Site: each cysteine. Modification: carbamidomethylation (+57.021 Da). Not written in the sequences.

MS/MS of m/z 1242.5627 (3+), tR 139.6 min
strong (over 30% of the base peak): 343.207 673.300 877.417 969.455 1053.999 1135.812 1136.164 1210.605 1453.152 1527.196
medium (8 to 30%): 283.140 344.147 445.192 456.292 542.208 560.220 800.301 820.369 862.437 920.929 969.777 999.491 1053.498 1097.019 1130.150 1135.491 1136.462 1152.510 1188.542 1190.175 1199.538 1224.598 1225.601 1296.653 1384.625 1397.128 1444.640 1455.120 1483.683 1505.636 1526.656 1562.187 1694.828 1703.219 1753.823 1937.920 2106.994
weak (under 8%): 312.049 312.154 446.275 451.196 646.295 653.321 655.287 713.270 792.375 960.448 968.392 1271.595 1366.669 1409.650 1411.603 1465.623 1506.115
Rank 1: DTLDDLFPNEDEQSPAPSPGGGDVSGQHGGYEIPAR at M+1, probability 90%
Monoisotopic mass: 3723.6561 Da
Intensity explained: 48%
Bond coverage: 14 of 35
Protein: Kinesin light chain 2 (KLC2, Q9H0B6)
Protein positions: 162-197
Organism: Homo sapiens
Measured neutral mass: 3724.666 Da (M+1 peak)
Residues the ladder does not order: D1-D4, P8-Q13, P15-A16, P19-V24, S25-Q27, G29-E32, P34-R36
Marked peaks:
m/z 1453.152: y29^2
m/z 969.455: y20^2
m/z 877.417: y18^2
m/z 1053.999: y22^2 iso1
m/z 343.207: y3
m/z 673.300: b6
m/z 1053.498: y22^2
m/z 1753.823: y18
m/z 1097.019: y23^2
m/z 560.220: b5
m/z 1444.640: y29-NH3^2
m/z 820.369: b7
m/z 862.437: y8
m/z 999.491: y9
m/z 542.208: b5-H2O
m/z 1937.920: y20
m/z 920.929: y19^2
m/z 456.292: y4
m/z 344.147: LDD internal
m/z 445.192: b4
m/z 1271.595: y12
m/z 792.375: a7
m/z 960.448: y20-H2O^2
m/z 713.270: PNEDEQ internal
m/z 655.287: b6-H2O
m/z 312.154: b3-H2O

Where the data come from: Source species: Homo sapiens. Recorded for this sample: material: cell lysate tryptic digest; method: 1D RP UHPLC-MS/MS, 240 min gradient. Enzyme: trypsin. Acquired with HCD fragmentation.